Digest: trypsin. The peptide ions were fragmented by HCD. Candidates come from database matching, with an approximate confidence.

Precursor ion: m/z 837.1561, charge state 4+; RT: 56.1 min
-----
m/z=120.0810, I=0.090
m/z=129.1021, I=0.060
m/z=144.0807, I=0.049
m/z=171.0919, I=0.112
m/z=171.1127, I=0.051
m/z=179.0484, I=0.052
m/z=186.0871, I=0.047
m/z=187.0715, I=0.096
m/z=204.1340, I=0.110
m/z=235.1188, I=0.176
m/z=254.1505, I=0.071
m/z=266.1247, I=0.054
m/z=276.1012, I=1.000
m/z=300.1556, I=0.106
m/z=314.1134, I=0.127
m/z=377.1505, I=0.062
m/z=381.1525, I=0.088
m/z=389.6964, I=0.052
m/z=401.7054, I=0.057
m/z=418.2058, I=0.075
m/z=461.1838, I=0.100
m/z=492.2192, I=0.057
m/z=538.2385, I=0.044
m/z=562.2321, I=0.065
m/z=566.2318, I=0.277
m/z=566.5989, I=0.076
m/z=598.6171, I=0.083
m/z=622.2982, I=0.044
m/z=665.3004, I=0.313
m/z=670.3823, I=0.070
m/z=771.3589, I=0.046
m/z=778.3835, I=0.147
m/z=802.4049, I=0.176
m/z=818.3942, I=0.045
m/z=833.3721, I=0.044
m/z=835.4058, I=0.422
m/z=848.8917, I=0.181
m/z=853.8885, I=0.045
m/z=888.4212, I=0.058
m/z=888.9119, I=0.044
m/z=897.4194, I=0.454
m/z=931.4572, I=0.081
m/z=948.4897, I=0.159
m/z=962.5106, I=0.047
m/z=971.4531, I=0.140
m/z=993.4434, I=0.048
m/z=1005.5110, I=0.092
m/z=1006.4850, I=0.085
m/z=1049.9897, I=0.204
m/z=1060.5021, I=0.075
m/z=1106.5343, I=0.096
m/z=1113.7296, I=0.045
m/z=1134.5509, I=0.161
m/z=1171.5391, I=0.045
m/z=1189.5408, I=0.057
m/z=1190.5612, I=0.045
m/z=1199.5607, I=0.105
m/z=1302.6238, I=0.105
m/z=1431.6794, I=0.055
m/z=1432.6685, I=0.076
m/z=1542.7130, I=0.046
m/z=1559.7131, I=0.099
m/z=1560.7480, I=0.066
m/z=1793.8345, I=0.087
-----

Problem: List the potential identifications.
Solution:
1) [Carbamyl]-EAHGQVLGLGELSAFPHQELEEEPRSEEGK | near certain, 99%

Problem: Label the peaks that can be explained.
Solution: y(2) at 204.1340; y(7) at 802.4049; y(7)++ at 401.7054; y(8) at 931.4572; y(9) at 1060.5021; y(10) at 1189.5408; y(11) at 1302.6238; y(13) at 1559.7131; y(14)++ at 848.8917; y(15) at 1793.8345; y(15)++ at 897.4194; y(15)+++ at 598.6171; y(18)++ at 1049.9897; y(19)++ at 1106.5343; y(21)++ at 1199.5607; b(3) at 381.1525; b(5) at 566.2318; b(6) at 665.3004; b(7) at 778.3835; b(7)++ at 389.6964; b(8) at 835.4058; b(8)++ at 418.2058; b(9) at 948.4897; b(10) at 1005.5110; b(11) at 1134.5509; y(1)-H2O at 129.1021; y(5)-H2O++ at 266.1247; y(13)-H2O++ at 771.3589; y(15)-H2O++ at 888.4212; y(15)-NH3++ at 888.9119; y(21)-H2O++ at 1190.5612; a(5) at 538.2385; int. LG at 171.1127; int. GQ at 186.0871; int. GE at 187.0715; int. PH at 235.1188; int. LGE at 300.1556; int. PHQE at 492.2192; immonium F at 120.0810

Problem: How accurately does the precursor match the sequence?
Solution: m/z calculated: 837.1550. Resulting error: +1.3 ppm.